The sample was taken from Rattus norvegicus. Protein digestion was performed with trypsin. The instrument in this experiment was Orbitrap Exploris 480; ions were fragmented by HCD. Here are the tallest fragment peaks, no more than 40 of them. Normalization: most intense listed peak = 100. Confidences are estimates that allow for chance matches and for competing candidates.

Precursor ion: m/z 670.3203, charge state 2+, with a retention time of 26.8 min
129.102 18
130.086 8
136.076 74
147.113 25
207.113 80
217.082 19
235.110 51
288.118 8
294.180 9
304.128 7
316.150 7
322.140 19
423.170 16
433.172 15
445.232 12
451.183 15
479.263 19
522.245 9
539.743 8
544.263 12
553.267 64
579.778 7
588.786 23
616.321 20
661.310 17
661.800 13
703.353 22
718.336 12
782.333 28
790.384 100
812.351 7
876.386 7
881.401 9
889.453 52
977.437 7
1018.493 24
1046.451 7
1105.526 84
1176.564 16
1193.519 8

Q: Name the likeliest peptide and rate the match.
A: YASEVSSHGGAFK
Est. probability: 99%

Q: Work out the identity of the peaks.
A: 147.113 (y1), 294.180 (y2), 479.263 (y5), 616.321 (y6), 703.353 (y7), 790.384 (y8), 889.453 (y9), 445.232 (y9++), 1018.493 (y10), 1105.526 (y11), 553.267 (y11++), 1176.564 (y12), 588.786 (y12++), 235.110 (b2), 322.140 (b3), 451.183 (b4), 1046.451 (b11), 1193.519 (b12), 129.102 (y1-H2O), 130.086 (y1-NH3), 544.263 (y11-H2O++), 579.778 (y12-H2O++), 304.128 (b3-H2O), 433.172 (b4-H2O), 207.113 (a2), 661.310 (precursor-H2O++), 661.800 (precursor-NH3++), 217.082 (int SE), 288.118 (int ASE), 316.150 (int SEV), 136.076 (Y immonium)

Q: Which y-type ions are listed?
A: y1, y2, y5, y6, y7, y8, y9, y10, y11 and y12.